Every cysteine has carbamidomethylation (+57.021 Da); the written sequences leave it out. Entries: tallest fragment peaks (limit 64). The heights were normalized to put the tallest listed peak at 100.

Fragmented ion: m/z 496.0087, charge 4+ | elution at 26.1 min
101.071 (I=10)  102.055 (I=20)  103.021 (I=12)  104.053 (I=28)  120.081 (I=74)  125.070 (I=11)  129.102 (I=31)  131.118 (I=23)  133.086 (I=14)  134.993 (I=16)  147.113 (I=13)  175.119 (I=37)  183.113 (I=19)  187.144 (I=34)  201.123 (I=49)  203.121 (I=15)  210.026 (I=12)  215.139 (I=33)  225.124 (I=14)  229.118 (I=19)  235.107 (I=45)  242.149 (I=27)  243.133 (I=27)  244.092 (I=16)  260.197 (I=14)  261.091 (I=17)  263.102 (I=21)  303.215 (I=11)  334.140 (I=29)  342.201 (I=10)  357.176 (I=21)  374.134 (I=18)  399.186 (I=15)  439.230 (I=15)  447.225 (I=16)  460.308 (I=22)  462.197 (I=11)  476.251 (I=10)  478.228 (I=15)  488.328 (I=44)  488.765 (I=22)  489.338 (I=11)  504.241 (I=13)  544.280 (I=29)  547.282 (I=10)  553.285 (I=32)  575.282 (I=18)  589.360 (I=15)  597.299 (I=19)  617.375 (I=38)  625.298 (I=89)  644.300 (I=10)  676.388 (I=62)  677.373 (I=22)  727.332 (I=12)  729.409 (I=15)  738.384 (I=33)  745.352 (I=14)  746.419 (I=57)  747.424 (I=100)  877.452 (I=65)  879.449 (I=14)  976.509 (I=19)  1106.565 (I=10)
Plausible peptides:
1) LQDFASTIEVMEEGKKR, high, 99%
Formula: C85H141N23O29S
Monoisotopic mass: 1979.9986 Da
Precursor error: +3.6 ppm
Backbone bonds with an ion: 12 of 16
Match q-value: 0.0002
Source protein: Myosin-11 (Myh11, O08638)
Location: 1380-1396
Measured neutral mass: 1980.006 Da
Peak identities:
101.071  imm Q
102.055  imm E
104.053  imm M
120.081  imm F
175.119  y1
225.124  b2-NH3
242.149  b2
303.215  y2
334.140  internal-DFA
342.201  internal-IEV
357.176  b3
439.230  y7²⁺
462.197  internal-QDFA
476.251  a4
488.328  y4
488.765  y8²⁺
504.241  b4
544.280  y9-H2O²⁺
553.285  y9²⁺
575.282  b5
617.375  y5
644.300  b6-H2O
745.352  b7-H2O
746.419  y6
877.452  y7
976.509  y8

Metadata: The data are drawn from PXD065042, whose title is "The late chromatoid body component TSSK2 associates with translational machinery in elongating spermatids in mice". Sample: Mus musculus. Sample details: strain: C57BL/6; material: testis lysate; treatment: anti-TSSK2 immunoprecipitation; extract: co-immunoprecipitation on Protein G beads. The enzyme used for digestion was trypsin. Instrument: Q Exactive HF; fragmentation: HCD.